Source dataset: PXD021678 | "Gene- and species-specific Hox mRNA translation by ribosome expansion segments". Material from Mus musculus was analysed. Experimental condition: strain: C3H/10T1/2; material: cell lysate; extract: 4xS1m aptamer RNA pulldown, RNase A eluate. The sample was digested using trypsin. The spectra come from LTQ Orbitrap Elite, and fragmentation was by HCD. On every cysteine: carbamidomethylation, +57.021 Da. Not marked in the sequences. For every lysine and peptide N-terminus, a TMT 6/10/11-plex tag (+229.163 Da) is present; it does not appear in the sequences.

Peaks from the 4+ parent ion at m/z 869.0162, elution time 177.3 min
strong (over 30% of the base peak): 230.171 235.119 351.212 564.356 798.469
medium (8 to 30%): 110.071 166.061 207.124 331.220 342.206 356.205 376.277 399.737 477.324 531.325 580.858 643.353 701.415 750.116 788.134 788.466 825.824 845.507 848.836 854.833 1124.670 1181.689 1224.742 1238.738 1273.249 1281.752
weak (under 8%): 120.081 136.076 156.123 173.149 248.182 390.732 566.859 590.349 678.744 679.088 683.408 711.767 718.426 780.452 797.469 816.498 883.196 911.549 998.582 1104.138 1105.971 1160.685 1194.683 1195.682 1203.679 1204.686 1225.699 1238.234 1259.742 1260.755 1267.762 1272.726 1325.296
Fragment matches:
y1 +K	376.28
y2 +T	477.32
y3 +S	564.36
y4 +H	701.42
y4²⁺	351.21
y5 +P	798.47
y5²⁺	399.74
y6 +I	911.55
y7 +S	998.58
y10 +GGL	1225.70
b1 +T	331.22
b6²⁺	531.33
b7²⁺ +V	580.86
b10²⁺ +FGA	718.43
b14³⁺	678.74
b15³⁺ +V	711.77
b16²⁺ +D	1124.67
b16³⁺	750.12
b18²⁺ +GG	1181.69
b18³⁺	788.13
b19²⁺ +L	1238.23
b19³⁺	825.82
b20²⁺ +S	1281.75
b20³⁺	854.83
y4-H2O	683.41
y4-H2O²⁺	342.21
y5-H2O	780.45
y5-H2O²⁺	390.73
b20-H2O²⁺	1272.73
b20-NH3²⁺	1273.25
int. PH-CO	207.12
int. PH	235.12
H immonium	110.07
F immonium	120.08
intact tag	230.17
b18³⁺+i	788.47
b19²⁺+i	1238.74
Candidate: TTTGNKVFGALKGAVDGGLSIPHSTK - 99%
Theoretical neutral mass: 3472.0225 Da | Intensity explained: 79% | Backbone bonds with an ion: 15 of 25 | Source protein: Large ribosomal subunit protein uL18 (Rpl5, P47962) | Measured neutral mass: 3472.036 Da | Order not fixed by the main ion series: T2-K6, F8-A10, L11-A14